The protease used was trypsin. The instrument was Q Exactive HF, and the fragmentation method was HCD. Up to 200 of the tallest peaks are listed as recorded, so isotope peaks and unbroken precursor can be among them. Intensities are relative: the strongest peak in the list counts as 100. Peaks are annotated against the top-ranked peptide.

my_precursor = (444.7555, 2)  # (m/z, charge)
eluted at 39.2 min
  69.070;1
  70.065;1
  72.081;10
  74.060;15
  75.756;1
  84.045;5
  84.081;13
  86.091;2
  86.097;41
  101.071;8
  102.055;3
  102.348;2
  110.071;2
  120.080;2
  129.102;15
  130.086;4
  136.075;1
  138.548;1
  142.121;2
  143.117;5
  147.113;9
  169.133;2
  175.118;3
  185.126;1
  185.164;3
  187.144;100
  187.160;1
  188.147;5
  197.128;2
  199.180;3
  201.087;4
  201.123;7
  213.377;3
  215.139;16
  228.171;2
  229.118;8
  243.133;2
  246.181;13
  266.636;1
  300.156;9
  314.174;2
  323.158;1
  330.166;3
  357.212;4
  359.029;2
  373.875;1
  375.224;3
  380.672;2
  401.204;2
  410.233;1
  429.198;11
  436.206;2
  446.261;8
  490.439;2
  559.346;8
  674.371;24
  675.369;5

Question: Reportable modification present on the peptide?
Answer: Nope.

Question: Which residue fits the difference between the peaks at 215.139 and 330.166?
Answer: Here the gap is 115.027, a match for aspartate (D) with its residue mass of 115.027.

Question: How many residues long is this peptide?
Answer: Residue count: 8.

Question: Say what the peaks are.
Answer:
147.113	y1
246.181	y2
375.224	y3
559.346	y5
674.371	y6
215.139	b2
330.166	b3
129.102	y1-H2O
130.086	y1-NH3
228.171	y2-H2O
357.212	y3-H2O
197.128	b2-H2O
74.060	a1
187.144	a2
201.087	int(AE)
201.123	int(LD-CO)
229.118	int(LD)
300.156	int(DLA)
429.198	int(DLAE)
72.081	imm(V)
84.045	imm(E-H2O)
84.081	imm(K-NH3)
86.097	imm(L/I)
102.055	imm(E)
188.147	a2 iso1
675.369	y6 iso1

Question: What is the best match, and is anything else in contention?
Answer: TLDLAEVK
ID confidence: 99%

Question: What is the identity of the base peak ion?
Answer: That's a2 at m/z 187.144, in other words the first 2 residues (TL), charge 1+, minus CO.